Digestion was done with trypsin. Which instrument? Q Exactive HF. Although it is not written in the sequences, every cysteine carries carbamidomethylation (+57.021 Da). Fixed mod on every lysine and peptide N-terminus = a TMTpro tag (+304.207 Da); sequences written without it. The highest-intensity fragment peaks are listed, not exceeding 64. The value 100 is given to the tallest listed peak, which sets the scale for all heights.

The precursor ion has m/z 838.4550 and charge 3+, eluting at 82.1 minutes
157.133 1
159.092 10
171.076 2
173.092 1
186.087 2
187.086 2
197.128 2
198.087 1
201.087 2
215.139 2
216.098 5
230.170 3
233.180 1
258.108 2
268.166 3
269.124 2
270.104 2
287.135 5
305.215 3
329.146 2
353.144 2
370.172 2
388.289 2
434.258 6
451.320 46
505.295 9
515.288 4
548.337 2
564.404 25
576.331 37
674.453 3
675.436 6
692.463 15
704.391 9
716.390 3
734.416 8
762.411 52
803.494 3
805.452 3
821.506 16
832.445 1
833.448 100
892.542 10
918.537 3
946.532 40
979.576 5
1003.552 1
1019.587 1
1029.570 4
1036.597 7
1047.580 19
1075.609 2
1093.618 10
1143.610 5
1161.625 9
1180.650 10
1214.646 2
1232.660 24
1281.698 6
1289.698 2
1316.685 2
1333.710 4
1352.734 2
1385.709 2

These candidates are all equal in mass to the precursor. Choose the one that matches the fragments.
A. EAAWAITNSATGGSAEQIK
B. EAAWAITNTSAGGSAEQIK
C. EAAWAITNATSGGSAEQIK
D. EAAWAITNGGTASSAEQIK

Option: C; peptide: EAAWAITNATSGGSAEQIK. Matched b and y ions by option: 17 for A, 17 for B, 21 for C and 15 for D.

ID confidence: 99%
Fragment matches:
- imm. W, 159.092
- internal-AT, 173.092
- internal-NA, 186.087
- internal-IT-H2O, 197.128
- internal-TN-H2O, 198.087
- internal-AE, 201.087
- internal-IT, 215.139
- internal-TN, 216.098
- internal-EQ, 258.108
- internal-TNA-H2O, 269.124
- internal-TNA, 287.135
- intact tag, 305.215
- internal-AEQ, 329.146
- b1, 434.258
- y1, 451.320
- b2, 505.295
- a3, 548.337
- y2, 564.404
- b3, 576.331
- y3-H2O, 674.453
- y3-NH3, 675.436
- y3, 692.463
- a4, 734.416
- b4, 762.411
- y4-H2O, 803.494
- a5, 805.452
- y4, 821.506
- precursor-H2O+++, 832.445
- b5, 833.448
- y5, 892.542
- a6, 918.537
- b6, 946.532
- y6, 979.576
- a7, 1019.587
- b7-H2O, 1029.570
- y7, 1036.597
- b7, 1047.580
- y8-H2O, 1075.609
- y8, 1093.618
- b8-H2O, 1143.610
- b8, 1161.625
- y9, 1180.650
- b9-H2O, 1214.646
- b9, 1232.660
- y10, 1281.698
- b10-NH3, 1316.685
- b10, 1333.710
- y11, 1352.734